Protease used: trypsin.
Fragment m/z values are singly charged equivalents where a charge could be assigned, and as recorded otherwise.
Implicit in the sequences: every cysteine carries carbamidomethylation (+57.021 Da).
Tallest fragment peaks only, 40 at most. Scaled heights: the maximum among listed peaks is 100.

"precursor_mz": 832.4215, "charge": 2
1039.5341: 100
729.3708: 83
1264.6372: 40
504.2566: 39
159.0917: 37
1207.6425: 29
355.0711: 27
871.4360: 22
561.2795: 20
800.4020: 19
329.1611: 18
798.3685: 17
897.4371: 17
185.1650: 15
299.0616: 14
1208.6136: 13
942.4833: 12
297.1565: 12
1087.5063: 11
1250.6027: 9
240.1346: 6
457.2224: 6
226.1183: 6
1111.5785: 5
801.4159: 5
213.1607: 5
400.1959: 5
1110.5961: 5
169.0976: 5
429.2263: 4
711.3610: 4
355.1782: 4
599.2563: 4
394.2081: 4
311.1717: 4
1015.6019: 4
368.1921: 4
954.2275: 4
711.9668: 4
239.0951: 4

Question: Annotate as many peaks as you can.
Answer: [(159.0917, "imm W"), (169.0976, "PA internal"), (226.1183, "AGP internal"), (240.1346, "APA internal"), (297.1565, "AGPA internal"), (311.1717, "APAA internal"), (329.1611, "b3"), (400.1959, "b4"), (429.2263, "a5"), (457.2224, "b5"), (504.2566, "y5"), (561.2795, "y6"), (729.3708, "y8"), (800.4020, "y9"), (871.4360, "y10"), (942.4833, "y11"), (1039.5341, "y12"), (1207.6425, "y14"), (1264.6372, "y15")]

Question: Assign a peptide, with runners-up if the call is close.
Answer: AAWAGPAPAAAPAGPPGPH - 99%